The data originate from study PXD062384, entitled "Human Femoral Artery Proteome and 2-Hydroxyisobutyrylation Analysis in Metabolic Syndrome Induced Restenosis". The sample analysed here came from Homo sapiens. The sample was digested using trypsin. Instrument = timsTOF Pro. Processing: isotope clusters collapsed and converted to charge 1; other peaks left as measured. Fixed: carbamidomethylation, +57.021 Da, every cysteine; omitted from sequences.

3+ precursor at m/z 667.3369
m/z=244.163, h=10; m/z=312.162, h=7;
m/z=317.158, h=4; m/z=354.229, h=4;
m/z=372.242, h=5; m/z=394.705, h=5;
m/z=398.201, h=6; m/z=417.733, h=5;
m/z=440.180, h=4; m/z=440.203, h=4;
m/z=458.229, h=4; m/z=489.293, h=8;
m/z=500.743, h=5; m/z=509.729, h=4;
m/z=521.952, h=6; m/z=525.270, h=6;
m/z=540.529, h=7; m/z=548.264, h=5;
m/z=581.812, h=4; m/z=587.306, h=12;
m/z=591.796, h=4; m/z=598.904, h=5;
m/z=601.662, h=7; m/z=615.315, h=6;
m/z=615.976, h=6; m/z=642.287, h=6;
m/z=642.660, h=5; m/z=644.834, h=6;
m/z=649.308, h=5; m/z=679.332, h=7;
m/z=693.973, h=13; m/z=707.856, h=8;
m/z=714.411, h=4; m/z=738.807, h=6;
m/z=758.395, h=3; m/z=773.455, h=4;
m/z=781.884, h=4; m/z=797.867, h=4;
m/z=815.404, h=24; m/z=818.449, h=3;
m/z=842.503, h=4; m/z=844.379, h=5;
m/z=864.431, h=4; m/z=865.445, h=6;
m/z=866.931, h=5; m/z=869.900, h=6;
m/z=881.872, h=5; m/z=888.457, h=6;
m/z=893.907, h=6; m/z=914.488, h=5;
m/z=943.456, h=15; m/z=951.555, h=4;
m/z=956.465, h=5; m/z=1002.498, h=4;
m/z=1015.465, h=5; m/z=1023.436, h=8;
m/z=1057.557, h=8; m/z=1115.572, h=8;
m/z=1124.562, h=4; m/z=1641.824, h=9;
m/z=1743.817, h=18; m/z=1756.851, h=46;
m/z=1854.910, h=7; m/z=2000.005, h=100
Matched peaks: 244.16 = y2, 587.31 = y5, 1057.56 = y10, 815.40 = b6, 943.46 = b7, 500.74 = b8++, 1641.82 = b14, 1756.85 = b15, 591.80 = b10-H2O++, 649.31 = b11-NH3++, 2000.01 = parent
Assignment: RLTFCHQGLSNVLDDPK 90%
Chemical formula: C86H138N26O27S; Precursor mass error: -2.8 ppm; Intensity explained: 44%; Protein match: Dipeptidyl peptidase 9 (DPP9, Q86TI2); Location: 221-237; Species: Homo sapiens; Order taken from the database: R1-H6, L9-V12, L13-D14, P16-K17